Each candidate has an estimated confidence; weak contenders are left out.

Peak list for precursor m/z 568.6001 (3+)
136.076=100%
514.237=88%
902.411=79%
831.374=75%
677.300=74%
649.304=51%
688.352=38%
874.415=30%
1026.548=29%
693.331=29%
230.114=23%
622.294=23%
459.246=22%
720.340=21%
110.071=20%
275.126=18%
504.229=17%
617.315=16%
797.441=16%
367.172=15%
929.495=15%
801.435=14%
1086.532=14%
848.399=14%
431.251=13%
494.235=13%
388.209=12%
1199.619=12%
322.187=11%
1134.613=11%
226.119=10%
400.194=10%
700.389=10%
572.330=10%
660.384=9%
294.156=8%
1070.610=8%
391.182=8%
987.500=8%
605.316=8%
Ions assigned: 391.182 -> y(3) +DEK, 605.316 -> y(5) +TL, 720.340 -> y(6) +D, 848.399 -> y(7) +Q, 294.156 -> b(3) +GHV, 494.235 -> b(5) +AE, 622.294 -> b(6) +Q, 693.331 -> b(7) +A, 831.374 -> y(7)-NH3, 110.071 -> immonium H, 136.076 -> immonium Y
Best match: GHVAEQAYQDTLDEK, probability 0.99
Modified residues: none; Calculated mass: 1702.7798 Da; Error: -0.8 ppm; Intensity explained: 32%; Cleavages seen: 8 of 14; Peptide ends: one end was not made by the enzyme; Stretches of unproven order: G1-V3, A4-E5, T11-L12, D13-K15

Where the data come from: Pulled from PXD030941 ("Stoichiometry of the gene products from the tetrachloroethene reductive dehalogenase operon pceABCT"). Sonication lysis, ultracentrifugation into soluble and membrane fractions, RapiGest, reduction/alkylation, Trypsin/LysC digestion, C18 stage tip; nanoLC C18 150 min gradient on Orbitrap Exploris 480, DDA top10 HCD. Cleaved with trypsin. The mass spectrometer was Orbitrap Exploris 480.